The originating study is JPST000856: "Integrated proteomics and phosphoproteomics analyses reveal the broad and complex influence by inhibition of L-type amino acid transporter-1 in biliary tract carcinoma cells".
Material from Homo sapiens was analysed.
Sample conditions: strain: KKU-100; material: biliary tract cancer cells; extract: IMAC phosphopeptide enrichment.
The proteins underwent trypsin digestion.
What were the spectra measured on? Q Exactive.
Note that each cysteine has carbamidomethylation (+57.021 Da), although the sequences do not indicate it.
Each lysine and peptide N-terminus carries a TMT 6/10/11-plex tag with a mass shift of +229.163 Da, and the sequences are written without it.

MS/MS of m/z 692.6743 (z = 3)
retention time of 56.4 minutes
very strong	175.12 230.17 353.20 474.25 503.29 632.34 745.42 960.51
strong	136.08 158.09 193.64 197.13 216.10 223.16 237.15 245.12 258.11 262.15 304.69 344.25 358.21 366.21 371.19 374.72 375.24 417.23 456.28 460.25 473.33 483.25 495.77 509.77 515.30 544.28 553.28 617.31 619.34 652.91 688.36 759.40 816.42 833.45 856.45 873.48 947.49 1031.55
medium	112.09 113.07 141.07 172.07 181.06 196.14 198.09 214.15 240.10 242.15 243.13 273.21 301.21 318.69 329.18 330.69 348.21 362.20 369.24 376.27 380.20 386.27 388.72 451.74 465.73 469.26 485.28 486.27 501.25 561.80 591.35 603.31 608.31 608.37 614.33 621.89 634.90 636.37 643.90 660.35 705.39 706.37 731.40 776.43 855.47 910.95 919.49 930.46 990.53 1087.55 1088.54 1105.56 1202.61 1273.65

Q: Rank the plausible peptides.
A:
#1 RSYS(ph)AGNASQLEQLSR [99%]

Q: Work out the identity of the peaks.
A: 474.25 is b_7-H3PO4++, 745.42 is y_6, 632.34 is y_5, 353.20 is b_4-H3PO4++, 503.29 is y_4, 175.12 is y_1, 960.51 is y_8, 230.17 is cleaved tag, 158.09 is y_1-NH3, 856.45 is y_7-NH3, 237.15 is b_2++, 873.48 is y_7, 371.19 is internal QLE, 553.28 is b_9-H3PO4++, 262.15 is y_2, 947.49 is b_7-H3PO4, 216.10 is internal SQ, 617.31 is b_10-H3PO4++, 245.12 is y_2-NH3, 193.64 is b_1++, 456.28 is b_2-NH3, 136.08 is immonium Y, 1031.55 is y_9, 509.77 is b_8-H3PO4++, 619.34 is b_3-NH3, 833.45 is b_6-H3PO4, 417.23 is b_6-H3PO4++, 375.24 is y_3, 358.21 is y_3-NH3, 258.11 is internal EQ, 486.27 is y_4-NH3, 240.10 is internal EQ-H2O, 614.33 is y_5-H2O, 705.39 is b_4-H3PO4, 388.72 is b_5-H3PO4++, 214.15 is internal QL-CO, 1202.61 is y_11, 242.15 is internal QL, 386.27 is b_1, 485.28 is y_4-H2O, 1105.56 is b_9-H3PO4, 329.18 is internal SQL, 855.47 is y_7-H2O, 318.69 is b_3++, 243.13 is internal LE, 198.09 is internal SQ-H2O, 172.07 is internal GN, 776.43 is b_5-H3PO4, 608.37 is a_3, 636.37 is b_3, 112.09 is immonium R-NH3, 1273.65 is y_12

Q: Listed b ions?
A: b1, b2 and b3.

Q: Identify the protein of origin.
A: KN motif and ankyrin repeat domain-containing protein 1 (KANK1, Q14678), residues 322 to 337.